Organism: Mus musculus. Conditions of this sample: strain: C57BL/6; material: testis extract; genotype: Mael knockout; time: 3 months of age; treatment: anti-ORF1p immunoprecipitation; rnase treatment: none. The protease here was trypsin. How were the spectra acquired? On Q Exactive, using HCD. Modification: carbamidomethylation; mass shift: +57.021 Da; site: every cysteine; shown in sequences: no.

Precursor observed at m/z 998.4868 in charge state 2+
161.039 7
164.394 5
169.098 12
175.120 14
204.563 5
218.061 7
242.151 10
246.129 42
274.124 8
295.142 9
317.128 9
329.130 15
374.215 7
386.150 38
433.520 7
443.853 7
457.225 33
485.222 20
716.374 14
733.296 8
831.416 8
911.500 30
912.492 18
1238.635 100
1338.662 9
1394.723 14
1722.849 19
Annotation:
| m/z | ion |
|---|---|
| 1238.635 | y10 |
| 246.129 | a2 |
| 386.150 | PACG internal |
| 485.222 | PACGV internal |
| 1722.849 | y15 |
| 329.130 | PAC internal |
| 175.120 | y1 |
| 1394.723 | y12 |
| 169.098 | PA internal |
| 317.128 | CGV internal |
| 274.124 | b2 |
| 218.061 | CG internal |
Possible peptides:
* CIPACGVPTEPFQVHQR	90%
Elemental formula: C86H134N26O25S2
Error: +6.8 ppm
Explained intensity: 63%
Bonds covered: 4 of 16
Protein match: Complement C1s-1 subcomponent (C1s1, Q8CG14)
Species: Mus musculus
Stretches of unproven order: C1-I2, P3-C5, G6-V7, P8-Q16